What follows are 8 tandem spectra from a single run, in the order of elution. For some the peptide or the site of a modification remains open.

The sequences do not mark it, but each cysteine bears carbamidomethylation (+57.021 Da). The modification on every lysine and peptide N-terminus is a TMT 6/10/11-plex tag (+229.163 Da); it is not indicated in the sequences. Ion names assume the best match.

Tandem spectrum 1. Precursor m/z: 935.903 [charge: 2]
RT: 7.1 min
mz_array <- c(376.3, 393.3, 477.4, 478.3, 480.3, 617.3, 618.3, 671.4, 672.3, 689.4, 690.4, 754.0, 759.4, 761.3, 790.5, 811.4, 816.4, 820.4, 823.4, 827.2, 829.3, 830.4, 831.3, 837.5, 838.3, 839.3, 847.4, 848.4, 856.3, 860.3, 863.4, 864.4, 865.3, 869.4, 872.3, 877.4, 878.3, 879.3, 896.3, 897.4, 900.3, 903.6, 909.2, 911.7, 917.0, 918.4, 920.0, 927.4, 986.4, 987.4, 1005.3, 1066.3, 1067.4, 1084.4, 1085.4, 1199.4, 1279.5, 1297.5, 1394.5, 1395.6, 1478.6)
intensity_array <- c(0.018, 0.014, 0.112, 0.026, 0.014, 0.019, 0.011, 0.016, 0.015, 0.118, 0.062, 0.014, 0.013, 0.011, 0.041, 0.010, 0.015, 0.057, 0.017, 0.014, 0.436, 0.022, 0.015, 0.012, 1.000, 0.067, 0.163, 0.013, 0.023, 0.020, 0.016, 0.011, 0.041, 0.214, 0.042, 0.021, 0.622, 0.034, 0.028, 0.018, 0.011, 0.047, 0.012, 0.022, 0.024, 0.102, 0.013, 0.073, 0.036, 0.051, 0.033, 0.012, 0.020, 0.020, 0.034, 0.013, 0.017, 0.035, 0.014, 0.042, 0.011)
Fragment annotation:
477.4: y2
478.3: y2 M+1
689.4: y4
690.4: y4 M+1
820.4: a6
838.3: y5-H2O
839.3: y5-H2O M+1
856.3: y5
987.4: a7
1005.3: y6-H2O
1084.4: b8-H3PO4
Top hit: YSHSGSS[Phospho]S[Phospho]PDTK
Match confidence: 0.95
PTMs: phosphorylation on S7 and phosphorylation on S8; Share of listed intensity explained: 39%; Backbone bonds with an ion: 3 of 11

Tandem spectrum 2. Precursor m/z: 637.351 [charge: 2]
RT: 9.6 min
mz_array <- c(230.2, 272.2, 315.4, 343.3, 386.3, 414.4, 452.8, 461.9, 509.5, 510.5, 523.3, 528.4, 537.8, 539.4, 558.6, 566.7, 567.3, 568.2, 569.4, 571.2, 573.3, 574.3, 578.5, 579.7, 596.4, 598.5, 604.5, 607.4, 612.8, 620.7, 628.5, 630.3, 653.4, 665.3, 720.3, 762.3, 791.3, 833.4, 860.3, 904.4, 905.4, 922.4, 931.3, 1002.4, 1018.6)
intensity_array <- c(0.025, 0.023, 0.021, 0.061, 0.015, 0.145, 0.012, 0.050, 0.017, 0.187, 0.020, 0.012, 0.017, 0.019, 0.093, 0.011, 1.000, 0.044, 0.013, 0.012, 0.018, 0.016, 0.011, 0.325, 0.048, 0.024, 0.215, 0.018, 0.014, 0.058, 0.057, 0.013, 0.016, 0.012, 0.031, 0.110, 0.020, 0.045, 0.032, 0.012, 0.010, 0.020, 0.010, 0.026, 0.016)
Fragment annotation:
272.2: y2
315.4: a1
343.3: b1
414.4: b2
596.4: y5
628.5: precursor-H2O++
762.3: y7-H3PO4
833.4: y8-H3PO4
860.3: y7
1002.4: b7
Top hit: LAPS[Phospho]PARPR
Match confidence: 0.99
PTMs: phosphorylation on S4; Share of listed intensity explained: 19%; Backbone bonds with an ion: 4 of 8

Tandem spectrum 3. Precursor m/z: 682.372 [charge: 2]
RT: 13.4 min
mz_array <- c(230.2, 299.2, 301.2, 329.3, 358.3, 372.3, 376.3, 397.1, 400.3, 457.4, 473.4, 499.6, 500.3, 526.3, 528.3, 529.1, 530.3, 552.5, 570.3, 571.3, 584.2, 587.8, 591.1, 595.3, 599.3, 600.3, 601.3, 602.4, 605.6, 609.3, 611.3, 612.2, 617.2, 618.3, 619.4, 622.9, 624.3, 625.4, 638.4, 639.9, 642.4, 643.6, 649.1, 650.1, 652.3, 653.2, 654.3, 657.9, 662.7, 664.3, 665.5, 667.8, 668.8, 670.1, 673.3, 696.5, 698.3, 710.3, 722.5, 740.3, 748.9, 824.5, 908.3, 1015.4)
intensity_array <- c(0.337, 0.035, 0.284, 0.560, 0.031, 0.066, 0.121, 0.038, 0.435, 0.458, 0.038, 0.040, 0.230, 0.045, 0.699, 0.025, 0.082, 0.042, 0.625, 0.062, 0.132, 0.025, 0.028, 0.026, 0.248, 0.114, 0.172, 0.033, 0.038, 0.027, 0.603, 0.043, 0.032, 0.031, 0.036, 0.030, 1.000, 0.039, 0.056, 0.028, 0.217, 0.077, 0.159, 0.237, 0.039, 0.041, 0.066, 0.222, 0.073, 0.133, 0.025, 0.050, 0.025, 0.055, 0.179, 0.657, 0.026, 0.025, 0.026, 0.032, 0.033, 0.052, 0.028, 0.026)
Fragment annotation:
301.2: b1
329.3: y4++
376.3: y1
473.4: y2
526.3: b4
552.5: y3-H2O
570.3: y3
571.3: y3 M+1
609.3: b5-H3PO4
673.3: precursor-H2O++
696.5: b6-H3PO4
Top hit: AGPAT[Phospho]SPPK
Match confidence: 0.65
Not ruled out: AGPATS[Phospho]PPK (0.35)
Too few site-determining ions to place the modification firmly.

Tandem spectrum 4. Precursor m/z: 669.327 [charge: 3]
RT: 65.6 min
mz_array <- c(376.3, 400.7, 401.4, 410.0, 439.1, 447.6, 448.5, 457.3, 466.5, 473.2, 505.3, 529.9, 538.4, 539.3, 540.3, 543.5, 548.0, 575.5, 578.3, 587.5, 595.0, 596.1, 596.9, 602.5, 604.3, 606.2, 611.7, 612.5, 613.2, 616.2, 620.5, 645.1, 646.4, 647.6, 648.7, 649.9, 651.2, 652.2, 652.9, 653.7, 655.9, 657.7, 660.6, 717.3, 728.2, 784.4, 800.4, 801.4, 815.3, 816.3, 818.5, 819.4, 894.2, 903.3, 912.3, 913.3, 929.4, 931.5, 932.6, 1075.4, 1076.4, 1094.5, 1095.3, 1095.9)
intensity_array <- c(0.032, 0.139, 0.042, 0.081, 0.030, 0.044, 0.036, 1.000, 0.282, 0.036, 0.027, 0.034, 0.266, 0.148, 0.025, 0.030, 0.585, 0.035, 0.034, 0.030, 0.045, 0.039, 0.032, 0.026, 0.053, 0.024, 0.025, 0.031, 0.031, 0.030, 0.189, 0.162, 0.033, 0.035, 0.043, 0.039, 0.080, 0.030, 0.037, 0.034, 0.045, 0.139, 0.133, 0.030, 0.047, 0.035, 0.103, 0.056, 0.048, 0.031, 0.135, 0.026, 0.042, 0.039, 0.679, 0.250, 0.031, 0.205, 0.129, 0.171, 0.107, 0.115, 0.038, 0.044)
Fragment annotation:
439.1: y3
466.5: b7++
538.4: y9++
548.0: b8++
604.3: b4
613.2: y5
645.1: y11++
652.9: y12-H3PO4++
728.2: y6
784.4: b13++
800.4: b6-H2O
801.4: b6-H2O M+1
815.3: y7
816.3: y7 M+1
818.5: b6
819.4: b6 M+1
912.3: y8
913.3: y8 M+1
931.5: b7
932.6: b7 M+1
1075.4: y9
1076.4: y9 M+1
1094.5: b8
1095.3: b8 M+1
Top hit: VTSSITIYPSDSSS[Phospho]PR
Match confidence: 0.90
PTMs: phosphorylation on S14; Share of listed intensity explained: 55%; Backbone bonds with an ion: 9 of 15

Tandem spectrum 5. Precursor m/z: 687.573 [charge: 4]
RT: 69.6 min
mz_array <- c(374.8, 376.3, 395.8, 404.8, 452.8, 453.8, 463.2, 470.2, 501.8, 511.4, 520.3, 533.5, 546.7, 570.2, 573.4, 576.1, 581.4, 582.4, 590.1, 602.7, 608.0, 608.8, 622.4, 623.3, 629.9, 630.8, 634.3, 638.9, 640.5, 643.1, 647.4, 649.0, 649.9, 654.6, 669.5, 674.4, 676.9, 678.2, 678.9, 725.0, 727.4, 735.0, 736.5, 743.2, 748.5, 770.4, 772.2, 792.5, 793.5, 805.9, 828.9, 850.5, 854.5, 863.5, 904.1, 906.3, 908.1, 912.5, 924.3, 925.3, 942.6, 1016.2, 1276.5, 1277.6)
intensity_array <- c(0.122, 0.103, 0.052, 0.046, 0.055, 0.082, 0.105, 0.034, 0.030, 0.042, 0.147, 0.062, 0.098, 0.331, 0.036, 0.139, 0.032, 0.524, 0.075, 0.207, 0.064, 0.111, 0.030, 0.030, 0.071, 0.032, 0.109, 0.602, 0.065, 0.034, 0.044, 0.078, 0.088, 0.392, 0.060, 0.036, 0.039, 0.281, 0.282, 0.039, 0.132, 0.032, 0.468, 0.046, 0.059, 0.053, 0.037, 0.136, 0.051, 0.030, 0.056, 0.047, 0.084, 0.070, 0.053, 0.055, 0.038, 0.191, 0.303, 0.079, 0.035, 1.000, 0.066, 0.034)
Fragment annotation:
374.8: y5++
376.3: y1
452.8: y7-H3PO4++
463.2: y2
520.3: y3
546.7: b9++
582.4: b10++
602.7: y9++
634.3: y4-NH3
678.2: b12-H2O++
727.4: y12-H2O++
736.5: y12++
748.5: y5
863.5: y16-H3PO4++
906.3: b7-H2O
912.5: y16++
924.3: b7
925.3: b7 M+1
Top hit: AASS[Phospho]PSNPAALPVASDSS[Phospho]PMGSK
Match confidence: 0.55
Not ruled out: AASS[Phospho]PSNPAALPVASDS[Phospho]SPMGSK (0.15); AAS[Phospho]SPSNPAALPVASDSS[Phospho]PMGSK (0.15); something unlisted (0.15)
Too few site-determining ions to place the modification firmly.

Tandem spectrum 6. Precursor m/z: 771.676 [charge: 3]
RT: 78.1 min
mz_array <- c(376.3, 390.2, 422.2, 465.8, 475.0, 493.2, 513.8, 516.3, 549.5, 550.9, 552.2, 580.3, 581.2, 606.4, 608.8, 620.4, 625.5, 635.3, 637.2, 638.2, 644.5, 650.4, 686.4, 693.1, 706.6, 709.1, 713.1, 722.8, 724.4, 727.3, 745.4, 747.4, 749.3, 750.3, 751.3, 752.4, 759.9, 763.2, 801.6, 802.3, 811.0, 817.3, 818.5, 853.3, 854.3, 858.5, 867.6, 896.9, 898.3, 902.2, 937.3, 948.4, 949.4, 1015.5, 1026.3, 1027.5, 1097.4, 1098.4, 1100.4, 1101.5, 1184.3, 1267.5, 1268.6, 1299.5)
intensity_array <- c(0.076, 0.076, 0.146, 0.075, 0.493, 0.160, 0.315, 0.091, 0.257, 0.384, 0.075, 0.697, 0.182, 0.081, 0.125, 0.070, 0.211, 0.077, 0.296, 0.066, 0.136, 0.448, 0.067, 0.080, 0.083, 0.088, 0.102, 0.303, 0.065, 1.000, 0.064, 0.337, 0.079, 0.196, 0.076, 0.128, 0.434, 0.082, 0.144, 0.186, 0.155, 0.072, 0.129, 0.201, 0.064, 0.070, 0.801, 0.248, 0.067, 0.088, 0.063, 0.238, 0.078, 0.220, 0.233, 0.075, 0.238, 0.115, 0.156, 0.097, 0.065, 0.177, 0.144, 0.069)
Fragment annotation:
422.2: y3
465.8: y9-H2O++
475.0: y9++
493.2: y4
513.8: b6++
516.3: y10-H3PO4++
580.3: y5
581.2: y5 M+1
608.8: y11++
635.3: y12-H2O++
637.2: b3
638.2: b3 M+1
644.5: y12++
709.1: y13++
722.8: b10-H2O++
750.3: y7
751.3: y7 M+1
811.0: b12++
818.5: b13-H3PO4++
858.5: b13-H2O++
867.6: b13++
937.3: b15-H2O++
948.4: y9
949.4: y9 M+1
1026.3: b6
1027.5: b6 M+1
1097.4: b7
1098.4: b7 M+1
1267.5: b9-H3PO4
1268.6: b9-H3PO4 M+1
Top hit: EMFPYEAST[Phospho]PTGISASCR
Match confidence: 0.85
Not ruled out: EMFPYEAS[Phospho]TPTGISASCR (0.05)
Too few site-determining ions to place the modification firmly.
PTMs: phosphorylation on T9; Share of listed intensity explained: 51%; Backbone bonds with an ion: 10 of 17

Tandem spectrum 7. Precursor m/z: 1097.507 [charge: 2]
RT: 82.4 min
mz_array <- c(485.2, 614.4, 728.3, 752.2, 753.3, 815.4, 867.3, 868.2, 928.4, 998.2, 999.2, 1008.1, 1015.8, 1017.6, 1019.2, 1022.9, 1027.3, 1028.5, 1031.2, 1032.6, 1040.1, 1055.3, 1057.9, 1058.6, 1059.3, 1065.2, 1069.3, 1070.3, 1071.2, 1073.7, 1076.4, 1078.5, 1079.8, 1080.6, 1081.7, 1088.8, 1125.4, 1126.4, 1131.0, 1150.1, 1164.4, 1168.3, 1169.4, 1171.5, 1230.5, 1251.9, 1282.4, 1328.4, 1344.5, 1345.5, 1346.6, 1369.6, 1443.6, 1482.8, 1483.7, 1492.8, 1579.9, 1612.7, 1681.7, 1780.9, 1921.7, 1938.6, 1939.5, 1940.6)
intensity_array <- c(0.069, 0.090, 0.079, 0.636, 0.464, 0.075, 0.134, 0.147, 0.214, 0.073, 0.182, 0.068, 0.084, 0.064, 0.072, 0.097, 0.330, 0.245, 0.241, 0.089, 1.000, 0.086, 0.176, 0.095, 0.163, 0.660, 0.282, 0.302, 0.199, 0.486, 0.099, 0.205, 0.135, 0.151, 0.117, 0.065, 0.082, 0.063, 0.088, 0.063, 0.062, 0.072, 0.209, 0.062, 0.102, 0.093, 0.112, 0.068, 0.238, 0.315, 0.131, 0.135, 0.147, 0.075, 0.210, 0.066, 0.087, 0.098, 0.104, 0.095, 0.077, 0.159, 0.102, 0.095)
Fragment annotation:
485.2: b3-H3PO4
614.4: b4-H3PO4
728.3: b5-H3PO4
752.2: y7
815.4: b6-H3PO4
867.3: y8
928.4: b7-H3PO4
1027.3: b8-H3PO4
1028.5: b8-H3PO4 M+1
1069.3: y10
1088.8: precursor-H2O++
1125.4: b8
1126.4: b8 M+1
1344.5: b11-H3PO4
1482.8: y14
1681.7: y16-NH3
1780.9: y17-NH3
1921.7: b17-H3PO4
Top hit: S[Phospho]VSENSLVAMDFSGQTGR
Match confidence: 0.75
Not ruled out: SVS[Phospho]ENSLVAMDFSGQTGR (0.25)
Too few site-determining ions to place the modification firmly.

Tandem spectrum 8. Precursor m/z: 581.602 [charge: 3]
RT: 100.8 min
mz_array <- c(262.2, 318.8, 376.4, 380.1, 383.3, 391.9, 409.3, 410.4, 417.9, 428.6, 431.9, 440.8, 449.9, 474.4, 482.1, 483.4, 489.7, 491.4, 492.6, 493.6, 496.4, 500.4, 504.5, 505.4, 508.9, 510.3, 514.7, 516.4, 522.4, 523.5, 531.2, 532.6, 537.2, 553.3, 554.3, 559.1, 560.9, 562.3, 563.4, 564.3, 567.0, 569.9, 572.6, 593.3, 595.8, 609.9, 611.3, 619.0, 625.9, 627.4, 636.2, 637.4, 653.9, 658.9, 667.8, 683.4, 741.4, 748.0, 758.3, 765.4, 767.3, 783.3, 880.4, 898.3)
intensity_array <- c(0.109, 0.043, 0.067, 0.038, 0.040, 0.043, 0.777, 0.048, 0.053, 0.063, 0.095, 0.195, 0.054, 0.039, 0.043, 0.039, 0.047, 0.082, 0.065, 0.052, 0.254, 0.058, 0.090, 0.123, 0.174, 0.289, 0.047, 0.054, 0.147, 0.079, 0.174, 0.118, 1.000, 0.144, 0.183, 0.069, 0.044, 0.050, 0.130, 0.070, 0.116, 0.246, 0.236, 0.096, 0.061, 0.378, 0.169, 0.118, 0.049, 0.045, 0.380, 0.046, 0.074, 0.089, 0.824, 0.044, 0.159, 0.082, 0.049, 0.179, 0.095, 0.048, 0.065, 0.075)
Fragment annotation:
262.2: y2
383.3: y6++
409.3: y3
410.4: y3 M+1
440.8: b6-H3PO4++
474.4: y8-H3PO4++
505.4: b7-H3PO4++ or y4-NH3
522.4: y4
554.3: b7++
562.3: b8-H3PO4++
611.3: b8++
619.0: b9-H3PO4++
636.2: y5
637.4: y5 M+1
658.9: b9-H2O++
667.8: b9++
741.4: b10++
765.4: y6
767.3: b5-H3PO4
880.4: b6-H3PO4
Top hit: SLTS[Phospho]S[Phospho]LENIFSR
Match confidence: 0.40
Not ruled out: S[Phospho]LTSS[Phospho]LENIFSR (0.20); S[Phospho]LT[Phospho]SSLENIFSR (0.20); S[Phospho]LTS[Phospho]SLENIFSR (0.15)
Too few site-determining ions to place the modification firmly.

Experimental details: The sample was prepared from Homo sapiens. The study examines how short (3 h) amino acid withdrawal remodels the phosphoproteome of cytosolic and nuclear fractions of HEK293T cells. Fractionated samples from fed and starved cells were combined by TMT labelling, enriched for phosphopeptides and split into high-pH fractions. Nuclear/cytosolic fractionation; LysC/trypsin digestion, TMT labelling and pooling, Fe-NTA phosphopeptide enrichment, high-pH reversed-phase fractionation (6 fractions); nanoLC on Accucore150 C18, Orbitrap Fusion Lumos, SPS-MS3 TMT. Conditions of this sample: strain: HEK293T; material: cells; extract: phosphopeptide enrichment (Fe-NTA); fraction: 5. Digestion: trypsin. Instrument: Orbitrap Fusion Lumos; fragmentation: CID. Fragment tolerance: 0.5 m/z.